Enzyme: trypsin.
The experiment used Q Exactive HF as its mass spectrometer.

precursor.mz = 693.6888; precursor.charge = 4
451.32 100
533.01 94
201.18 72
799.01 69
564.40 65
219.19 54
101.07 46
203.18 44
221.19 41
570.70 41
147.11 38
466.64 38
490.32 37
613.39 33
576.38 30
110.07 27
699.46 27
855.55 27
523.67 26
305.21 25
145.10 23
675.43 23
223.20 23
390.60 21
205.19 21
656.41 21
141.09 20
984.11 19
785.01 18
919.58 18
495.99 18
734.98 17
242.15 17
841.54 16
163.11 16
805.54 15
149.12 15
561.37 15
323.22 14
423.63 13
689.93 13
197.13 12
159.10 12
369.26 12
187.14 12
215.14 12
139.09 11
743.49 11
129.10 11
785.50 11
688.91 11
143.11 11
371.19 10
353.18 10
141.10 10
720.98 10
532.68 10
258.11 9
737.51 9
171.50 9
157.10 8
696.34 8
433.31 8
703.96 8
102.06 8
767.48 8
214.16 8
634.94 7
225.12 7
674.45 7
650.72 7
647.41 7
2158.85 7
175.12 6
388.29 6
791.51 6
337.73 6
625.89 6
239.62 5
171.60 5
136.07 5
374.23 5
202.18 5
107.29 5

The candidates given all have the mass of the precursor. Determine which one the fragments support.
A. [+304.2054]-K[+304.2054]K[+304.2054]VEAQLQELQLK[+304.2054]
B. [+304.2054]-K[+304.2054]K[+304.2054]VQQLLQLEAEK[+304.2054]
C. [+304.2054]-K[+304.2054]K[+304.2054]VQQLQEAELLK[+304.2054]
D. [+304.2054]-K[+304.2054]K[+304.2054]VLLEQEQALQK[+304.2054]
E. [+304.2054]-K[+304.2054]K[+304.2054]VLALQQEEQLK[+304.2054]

A fits best. Ion types: b and y; matched: 20 for A, 6 for B, 7 for C, 6 for D and 7 for E.

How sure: confident
Peak labels: {"y(1)+": 451.32, "y(2)+": 564.40, "y(4)+": 805.54, "b(1)+": 737.51, "b(1)++": 369.26, "b(2)+++": 390.60, "b(3)++": 634.94, "b(3)+++": 423.63, "b(4)++": 699.46, "b(4)+++": 466.64, "b(5)++": 734.98, "b(5)+++": 490.32, "b(6)++": 799.01, "b(6)+++": 533.01, "b(7)++": 855.55, "b(7)+++": 570.70, "b(8)++": 919.58, "b(8)+++": 613.39, "b(9)++": 984.11, "b(9)+++": 656.41, "y(1)-H2O+": 433.31, "y(3)-H2O+": 674.45, "y(3)-NH3+": 675.43, "internal-QL-CO": 214.16, "internal-QL": 242.15, "internal-LQE": 371.19, "Q immonium": 101.07, "E immonium": 102.06, "whole tag": 305.21}